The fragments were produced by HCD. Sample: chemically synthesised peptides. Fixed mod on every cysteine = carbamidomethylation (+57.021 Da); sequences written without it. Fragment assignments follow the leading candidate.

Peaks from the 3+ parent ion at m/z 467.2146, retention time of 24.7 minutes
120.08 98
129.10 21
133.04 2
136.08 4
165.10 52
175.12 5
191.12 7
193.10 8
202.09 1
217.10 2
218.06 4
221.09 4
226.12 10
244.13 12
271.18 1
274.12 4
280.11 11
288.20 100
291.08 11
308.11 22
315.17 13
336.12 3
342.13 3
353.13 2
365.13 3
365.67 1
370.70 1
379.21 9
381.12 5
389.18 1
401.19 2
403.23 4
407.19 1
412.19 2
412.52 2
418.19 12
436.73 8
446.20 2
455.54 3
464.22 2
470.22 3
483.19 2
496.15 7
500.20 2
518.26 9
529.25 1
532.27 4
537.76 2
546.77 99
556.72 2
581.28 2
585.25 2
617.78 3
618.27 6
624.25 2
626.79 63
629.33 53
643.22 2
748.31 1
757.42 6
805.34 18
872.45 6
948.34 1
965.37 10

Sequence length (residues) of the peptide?
It has 11 residues.

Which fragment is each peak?
175.12: y1
288.20: y2
403.23: y3
532.27: y4
629.33: y5
315.17: y5²⁺
757.42: y6
379.21: y6²⁺
872.45: y7
436.73: y7²⁺
518.26: y8²⁺
546.77: y9²⁺
626.79: y10²⁺
418.19: y10³⁺
308.11: b2
365.13: b3
643.22: b5
556.72: b9²⁺
271.18: y2-NH3
370.70: y6-NH3²⁺
537.76: y9-H2O²⁺
617.78: y10-H2O²⁺
618.27: y10-NH3²⁺
280.11: a2
193.10: int. GY-CO
218.06: int. CG
221.09: int. GY
244.13: int. DK
336.12: int. GYD
342.13: int. PED
381.12: int. CGY
407.19: int. YDK
464.22: int. GYDK
470.22: int. DKPE
496.15: int. CGYD
120.08: immonium F
133.04: immonium C(cam)
136.08: immonium Y

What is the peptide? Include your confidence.
1) FCGYDKPEDIR	confident, 99%